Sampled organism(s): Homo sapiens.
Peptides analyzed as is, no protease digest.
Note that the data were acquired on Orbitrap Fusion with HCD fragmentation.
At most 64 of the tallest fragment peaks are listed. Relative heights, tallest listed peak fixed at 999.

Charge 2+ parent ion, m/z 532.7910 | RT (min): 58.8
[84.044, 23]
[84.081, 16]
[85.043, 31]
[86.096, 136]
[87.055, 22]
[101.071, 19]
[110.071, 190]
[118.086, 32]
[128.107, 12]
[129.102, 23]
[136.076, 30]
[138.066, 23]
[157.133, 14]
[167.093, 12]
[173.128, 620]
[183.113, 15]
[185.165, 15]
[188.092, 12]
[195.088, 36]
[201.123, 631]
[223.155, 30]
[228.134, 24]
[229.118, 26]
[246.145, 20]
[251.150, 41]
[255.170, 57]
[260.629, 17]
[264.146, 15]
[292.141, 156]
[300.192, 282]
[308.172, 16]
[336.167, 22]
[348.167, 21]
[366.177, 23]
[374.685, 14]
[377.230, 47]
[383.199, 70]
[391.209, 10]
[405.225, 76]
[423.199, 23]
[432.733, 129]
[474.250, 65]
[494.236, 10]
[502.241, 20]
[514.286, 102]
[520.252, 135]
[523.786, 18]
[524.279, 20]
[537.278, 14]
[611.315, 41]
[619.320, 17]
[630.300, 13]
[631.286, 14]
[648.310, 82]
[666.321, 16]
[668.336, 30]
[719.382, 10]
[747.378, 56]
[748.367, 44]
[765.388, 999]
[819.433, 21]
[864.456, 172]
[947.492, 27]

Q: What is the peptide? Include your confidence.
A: SLVPGHLDQV
Assignment confidence: 0.99
Alternative assignments: none found

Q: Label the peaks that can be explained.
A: 118.086 = y1, 246.145 = y2, 611.315 = y5, 668.336 = y6, 765.388 = y7, 383.199 = y7(2+), 864.456 = y8, 432.733 = y8(2+), 201.123 = b2, 300.192 = b3, 819.433 = b8, 947.492 = b9, 228.134 = y2-18, 229.118 = y2-17, 747.378 = y7-18, 748.367 = y7-17, 374.685 = y7-17(2+), 183.113 = b2-18, 173.128 = a2, 523.786 = prec-18(2+), 524.279 = prec-17(2+), 167.093 = int. GH-28, 195.088 = int. GH, 223.155 = int. HL-28, 251.150 = int. HL, 292.141 = int. PGH, 308.172 = int. GHL, 366.177 = int. HLD, 391.209 = int. VPGH, 405.225 = int. PGHL, 423.199 = int. GHLD, 494.236 = int. HLDQ, 520.252 = int. PGHLD, 648.310 = int. PGHLDQ, 84.044 = imm(Q-17), 86.096 = imm(L/I), 101.071 = imm(Q), 110.071 = imm(H)

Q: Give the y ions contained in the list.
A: y1, y2, y5, y6, y7 and y8.

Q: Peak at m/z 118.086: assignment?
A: Ion y1 is the peak at m/z 118.086: the last residue (V), charge 1+.

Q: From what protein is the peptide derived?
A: Histone-lysine N-methyltransferase 2D (KMT2D, O14686), residues 4393 to 4402.

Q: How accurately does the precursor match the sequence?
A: By calculation the m/z is 532.7904, which means an error of +1.2 ppm.